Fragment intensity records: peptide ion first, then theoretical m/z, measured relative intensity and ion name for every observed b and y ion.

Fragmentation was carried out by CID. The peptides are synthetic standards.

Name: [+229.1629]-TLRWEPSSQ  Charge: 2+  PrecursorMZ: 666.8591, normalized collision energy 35
234.108 170 y2
321.140 30 y3
331.218 110 b1
393.745 110 b4^2
418.193 679 y4
444.302 410 b2
445.212 290 y7^2
458.266 999 b5^2
501.754 10 y8^2
506.793 250 b6^2
547.236 20 y5
550.309 200 b7^2
593.825 999 b8^2
600.403 220 b3
733.315 40 y6
786.482 100 b4
889.416 90 y7
915.525 909 b5
1002.500 150 y8
1012.578 20 b6
1099.610 110 b7
1186.642 120 b8

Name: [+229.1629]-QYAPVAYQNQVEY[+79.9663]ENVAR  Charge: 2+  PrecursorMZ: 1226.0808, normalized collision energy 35
358.229 130 b1
459.267 120 y4
521.292 539 b2
588.310 40 y5
592.329 999 b3
689.382 90 b4
788.450 460 b5
831.340 260 y6
832.359 90 y13^2
859.488 400 b6
881.893 20 y14^2
930.420 50 y15^2
960.382 130 y7
965.938 20 y16^2
1022.551 320 b7
1047.470 20 y17^2
1059.451 190 y8
1150.609 260 b8
1187.509 90 y9
1264.652 150 b9
1301.552 260 y10
1392.711 200 b10
1491.779 210 b11
1592.674 340 y12
1620.822 210 b12
1663.711 440 y13
1762.780 240 y14
1859.832 869 y15
1863.852 60 b13
1930.870 200 y16
1992.894 70 b14

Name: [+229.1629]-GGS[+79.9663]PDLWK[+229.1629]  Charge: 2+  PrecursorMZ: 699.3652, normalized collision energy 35
287.192 20 b1
344.213 50 b2
376.276 190 y1
511.211 120 b3
527.762 20 y6^2
556.273 20 y7^2
562.355 130 y2
608.264 10 b4
675.439 509 y3
723.291 260 b5
790.466 20 y4
836.375 70 b6
887.519 999 y5
1022.455 80 b7
1054.517 20 y6

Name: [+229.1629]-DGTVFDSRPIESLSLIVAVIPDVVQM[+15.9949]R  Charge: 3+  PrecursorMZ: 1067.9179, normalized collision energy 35
345.197 32 b1
503.266 16 b3
554.285 32 b8^2
602.335 32 b4
648.350 127 y5
723.875 48 b11^2
749.403 16 b5
767.391 16 b12^2
823.933 48 b13^2
860.429 555 y7
864.430 650 b6
867.449 111 b14^2
923.991 206 b15^2
973.514 238 y8
980.533 460 b16^2
1030.067 888 b17^2
1072.582 95 y9
1107.563 16 b8
1115.120 444 b19^2
1143.619 190 y10
1169.662 682 y21^2
1171.662 999 b20^2
1227.175 16 y22^2
1242.688 159 y11
1277.702 159 b22^2
1300.709 32 y23^2
1327.236 32 b23^2
1355.771 48 y12
1376.770 32 b24^2
1429.278 95 y26^2
1440.800 16 b25^2
1514.317 16 b26^2

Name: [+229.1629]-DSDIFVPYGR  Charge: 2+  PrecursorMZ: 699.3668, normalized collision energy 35
345.197 130 b1
395.204 10 y3
432.229 120 b2
492.257 350 y4
547.256 999 b3
591.325 90 y5
660.340 190 b4
738.393 150 y6
807.409 539 b5
851.477 909 y7
906.477 589 b6
966.504 50 y8
1053.536 190 y9
1166.593 20 b8
1223.615 50 b9

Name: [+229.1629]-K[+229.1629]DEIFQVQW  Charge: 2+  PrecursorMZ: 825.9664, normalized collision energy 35
333.156 20 y2
432.224 10 y3
472.794 50 b4^2
546.329 120 b5^2
587.428 30 b1
610.358 929 b6^2
659.892 799 b7^2
702.455 180 b2
707.351 10 y5
723.922 999 b8^2
831.498 30 b3
944.582 120 b4
949.478 10 y7
1091.650 120 b5
1219.709 160 b6
1318.777 230 b7